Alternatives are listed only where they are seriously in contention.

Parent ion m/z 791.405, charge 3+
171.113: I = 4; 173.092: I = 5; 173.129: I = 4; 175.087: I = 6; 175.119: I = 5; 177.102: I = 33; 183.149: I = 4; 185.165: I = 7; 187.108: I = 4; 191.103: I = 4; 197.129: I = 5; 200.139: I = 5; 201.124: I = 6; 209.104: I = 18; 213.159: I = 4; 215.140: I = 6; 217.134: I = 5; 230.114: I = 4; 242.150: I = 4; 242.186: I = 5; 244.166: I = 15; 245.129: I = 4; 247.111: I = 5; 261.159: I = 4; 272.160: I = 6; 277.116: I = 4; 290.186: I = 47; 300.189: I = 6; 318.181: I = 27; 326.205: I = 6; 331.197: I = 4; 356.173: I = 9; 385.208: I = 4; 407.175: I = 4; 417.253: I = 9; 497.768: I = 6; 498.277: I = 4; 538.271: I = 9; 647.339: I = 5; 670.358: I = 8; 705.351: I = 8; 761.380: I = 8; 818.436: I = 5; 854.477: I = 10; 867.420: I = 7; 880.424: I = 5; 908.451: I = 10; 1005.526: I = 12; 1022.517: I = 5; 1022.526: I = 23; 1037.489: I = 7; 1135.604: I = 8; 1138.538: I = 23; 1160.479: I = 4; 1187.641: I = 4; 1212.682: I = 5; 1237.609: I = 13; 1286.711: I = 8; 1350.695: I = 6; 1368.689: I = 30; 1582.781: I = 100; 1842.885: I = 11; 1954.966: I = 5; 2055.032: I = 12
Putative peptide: (cam)-FLVIHSMHLVTEFNSQTSPK
Chance of being right: 70%
Close rivals: none of these (30%)
Neutral mass: 2371.193 Da
Matched peaks: 177.102 a1, 244.166 y2, 290.186 a2, 318.181 b2, 331.197 y3, 417.253 b3, 647.339 y6, 761.380 y7, 908.451 y8, 1022.526 b8, 1037.489 y9, 1135.604 b9, 1138.538 y10, 1237.609 y11, 1350.695 y12, 1842.885 y16, 2055.032 y18

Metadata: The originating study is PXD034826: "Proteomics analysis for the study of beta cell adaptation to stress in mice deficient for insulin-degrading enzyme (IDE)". In terms of species, the sample is from Mus musculus. Experimental condition: strain: NOD; material: pancreatic islets. Proteins were subjected to digestion with trypsin. The instrument was timsTOF. The peak lists were processed by MaxQuant, which moves fragments of known charge to their 1+ m/z.